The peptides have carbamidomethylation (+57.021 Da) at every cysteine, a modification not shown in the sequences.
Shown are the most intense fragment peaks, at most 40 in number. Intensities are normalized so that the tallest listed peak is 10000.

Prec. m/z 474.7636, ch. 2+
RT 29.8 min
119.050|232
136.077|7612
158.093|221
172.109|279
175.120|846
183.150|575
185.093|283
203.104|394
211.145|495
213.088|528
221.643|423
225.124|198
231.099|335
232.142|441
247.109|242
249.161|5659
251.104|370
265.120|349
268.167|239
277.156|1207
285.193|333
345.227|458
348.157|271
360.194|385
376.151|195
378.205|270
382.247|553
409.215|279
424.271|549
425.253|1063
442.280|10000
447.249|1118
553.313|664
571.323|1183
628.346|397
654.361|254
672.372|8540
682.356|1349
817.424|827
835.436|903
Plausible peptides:
#1 LYTEPLGR, probability 99%
Monoisotopic mass: 947.5076 Da
Explained intensity: 89%
Bond coverage: 7 of 7
Source protein: Phytanoyl-CoA dioxygenase domain-containing protein 1 (PHYHD1, Q5SRE7)
Measured neutral mass: 947.513 Da
Identified fragments:
  136.08 immonium Y
  158.09 y(1)-NH3+
  175.12 y(1)+
  183.15 internal PL-CO
  203.10 internal TE-CO
  211.15 internal PL
  213.09 internal TE-H2O
  221.64 y(4)++
  231.10 internal TE
  232.14 y(2)+
  247.11 internal YT-H2O
  249.16 a(2)+
  265.12 internal YT
  268.17 internal PLG
  277.16 b(2)+
  345.23 y(3)+
  360.19 b(3)-H2O+
  378.21 b(3)+
  409.22 y(7)-H2O++
  424.27 y(4)-H2O+
  425.25 y(4)-NH3+
  442.28 y(4)+
  553.31 y(5)-H2O+
  571.32 y(5)+
  654.36 y(6)-H2O+
  672.37 y(6)+
  817.42 y(7)-H2O+
  835.44 y(7)+

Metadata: The sample was prepared from Homo sapiens. How were the ions fragmented? By HCD.